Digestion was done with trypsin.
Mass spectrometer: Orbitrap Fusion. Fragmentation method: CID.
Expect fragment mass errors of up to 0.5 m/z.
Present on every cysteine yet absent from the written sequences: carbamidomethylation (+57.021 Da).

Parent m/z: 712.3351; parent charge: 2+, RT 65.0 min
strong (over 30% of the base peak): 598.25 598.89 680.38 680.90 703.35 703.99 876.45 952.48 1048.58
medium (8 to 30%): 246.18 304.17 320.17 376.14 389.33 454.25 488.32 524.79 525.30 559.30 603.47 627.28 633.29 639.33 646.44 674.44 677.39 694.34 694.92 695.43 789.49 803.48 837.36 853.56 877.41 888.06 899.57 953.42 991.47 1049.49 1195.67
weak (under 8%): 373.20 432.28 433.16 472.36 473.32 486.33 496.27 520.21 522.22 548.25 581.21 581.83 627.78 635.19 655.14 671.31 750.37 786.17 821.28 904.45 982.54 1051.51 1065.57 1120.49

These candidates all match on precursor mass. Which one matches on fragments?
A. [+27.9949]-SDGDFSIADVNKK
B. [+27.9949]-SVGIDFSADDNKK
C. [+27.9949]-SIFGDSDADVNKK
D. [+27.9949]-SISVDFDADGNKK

C, [+27.9949]-SIFGDSDADVNKK.

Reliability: 0.85
Assigned peaks: y3 (389.33) | y4 (488.32) | y5 (603.47) | y6 (674.44) | y7 (789.49) | y8 (876.45) | y9 (991.47) | y9^2 (496.27) | y10 (1048.58) | y10^2 (524.79) | y11 (1195.67) | y11^2 (598.25) | b3 (376.14) | b5 (548.25) | b6 (635.19) | b7 (750.37) | b8 (821.28) | b12^2 (639.33) | b8-18 (803.48) | a5 (520.21) | prec-18^2 (703.35) | y8 M+1 (877.41) | y10 M+1 (1049.49)